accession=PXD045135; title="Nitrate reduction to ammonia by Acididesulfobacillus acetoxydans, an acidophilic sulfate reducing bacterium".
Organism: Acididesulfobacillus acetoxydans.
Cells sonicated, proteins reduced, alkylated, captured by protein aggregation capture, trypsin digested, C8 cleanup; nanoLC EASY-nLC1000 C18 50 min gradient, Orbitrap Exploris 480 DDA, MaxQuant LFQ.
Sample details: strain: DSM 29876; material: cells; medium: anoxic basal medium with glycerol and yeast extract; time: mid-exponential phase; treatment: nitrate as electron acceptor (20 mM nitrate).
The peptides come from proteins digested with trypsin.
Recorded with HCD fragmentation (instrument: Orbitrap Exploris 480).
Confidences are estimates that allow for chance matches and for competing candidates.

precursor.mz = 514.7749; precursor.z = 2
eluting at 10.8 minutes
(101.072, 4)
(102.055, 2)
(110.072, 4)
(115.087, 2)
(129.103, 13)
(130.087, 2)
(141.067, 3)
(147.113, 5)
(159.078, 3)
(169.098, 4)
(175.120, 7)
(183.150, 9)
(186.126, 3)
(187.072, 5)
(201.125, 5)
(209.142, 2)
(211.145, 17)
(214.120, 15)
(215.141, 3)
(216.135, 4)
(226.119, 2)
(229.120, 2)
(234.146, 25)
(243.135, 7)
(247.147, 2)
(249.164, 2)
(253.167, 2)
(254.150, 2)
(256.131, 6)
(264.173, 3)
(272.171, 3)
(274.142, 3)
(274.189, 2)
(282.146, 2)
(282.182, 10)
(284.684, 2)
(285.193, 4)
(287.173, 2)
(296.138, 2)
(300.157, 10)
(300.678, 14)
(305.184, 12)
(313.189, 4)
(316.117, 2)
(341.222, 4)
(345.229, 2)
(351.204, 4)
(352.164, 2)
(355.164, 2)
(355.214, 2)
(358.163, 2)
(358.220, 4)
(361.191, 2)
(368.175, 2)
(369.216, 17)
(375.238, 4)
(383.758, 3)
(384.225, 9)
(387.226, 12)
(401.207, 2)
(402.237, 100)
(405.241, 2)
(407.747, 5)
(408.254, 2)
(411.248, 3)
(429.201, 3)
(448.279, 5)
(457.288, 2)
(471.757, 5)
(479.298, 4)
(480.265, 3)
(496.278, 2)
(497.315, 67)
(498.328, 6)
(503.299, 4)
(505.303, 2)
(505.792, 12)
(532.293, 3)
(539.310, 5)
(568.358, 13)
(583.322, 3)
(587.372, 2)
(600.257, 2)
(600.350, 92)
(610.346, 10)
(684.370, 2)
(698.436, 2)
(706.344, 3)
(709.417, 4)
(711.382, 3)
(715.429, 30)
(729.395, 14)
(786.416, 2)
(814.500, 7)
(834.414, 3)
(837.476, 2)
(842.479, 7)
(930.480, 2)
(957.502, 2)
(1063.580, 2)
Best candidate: ADLEPQTVR
Probability: 99%
Elemental formula: C43H73N13O16
Calculated monoisotopic mass: 1027.5298 Da
Matched intensity: 25%
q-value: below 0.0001
From protein: Succinyl-CoA synthetase, alpha subunit (DEACI_1600, A0A8S0XWC9)
Position in protein: 262-270
Fragment matches: 600.350 -> y5, 729.395 -> y6, 300.678 -> y5^2, 300.157 -> b3, 175.120 -> y1, 842.479 -> y7, 187.072 -> b2, 375.238 -> y3, 503.299 -> y4, 101.072 -> Imm-Q, 711.382 -> y6-18, 583.322 -> y5-17, 159.078 -> a2, 429.201 -> b4, 358.163 -> DLE internal, 355.164 -> EPQ internal, 274.189 -> y2, 401.207 -> a4, 102.055 -> Imm-E, 282.146 -> b3-18, 957.502 -> y8
Further peaks fit a co-eluting peptide: KHVDPEQVAQHVR, 3+, precursor 514.95. Ions: 411.248 -> y3, 539.310 -> y4, 610.346 -> y5, 709.417 -> y6, 834.414 -> b7, 837.476 -> y7